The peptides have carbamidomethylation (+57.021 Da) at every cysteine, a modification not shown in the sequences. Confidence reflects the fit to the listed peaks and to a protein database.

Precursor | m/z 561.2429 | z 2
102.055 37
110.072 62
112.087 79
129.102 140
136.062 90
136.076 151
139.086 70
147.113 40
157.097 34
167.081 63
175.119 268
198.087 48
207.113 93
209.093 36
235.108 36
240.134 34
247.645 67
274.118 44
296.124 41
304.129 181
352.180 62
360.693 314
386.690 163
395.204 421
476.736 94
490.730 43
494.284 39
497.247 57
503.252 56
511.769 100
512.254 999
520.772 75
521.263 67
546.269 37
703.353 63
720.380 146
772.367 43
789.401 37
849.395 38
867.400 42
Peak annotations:
102.055  immonium E
112.087  immonium R-NH3
136.076  immonium Y
175.119  y1
207.113  a2
235.108  b2
304.129  b3-H3PO4
352.180  y5-NH3++
360.693  y5++
395.204  y6-H3PO4++
476.736  y7-H3PO4++
494.284  y3
512.254  prec-H3PO4++
546.269  int(PEYR)
703.353  y5-NH3
720.380  y5
789.401  y6-H3PO4
849.395  b7-H3PO4
Top hit: AYS(+79.97)PEYRR
Match confidence: 99%
Formula: C46H69N14O17P | Precursor error: +0.9 ppm | Source protein: Tight junction protein 2 (TJP2, Q9UDY2) | Protein positions: 264-271 | Protein's organism: Homo sapiens | Neutral mass: 1120.471 Da | Order not shown by the fragments: A1-Y2, P4-E5, Y6-R7

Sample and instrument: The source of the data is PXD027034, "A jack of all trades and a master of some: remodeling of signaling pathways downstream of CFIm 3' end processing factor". In terms of species, the sample is from Homo sapiens. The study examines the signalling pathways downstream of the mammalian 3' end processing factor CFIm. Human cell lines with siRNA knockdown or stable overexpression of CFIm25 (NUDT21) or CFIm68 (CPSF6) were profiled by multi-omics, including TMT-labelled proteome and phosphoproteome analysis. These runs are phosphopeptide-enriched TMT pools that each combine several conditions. Experimental condition: material: cultured cells (cell line). The mass spectrometer was Q Exactive HF.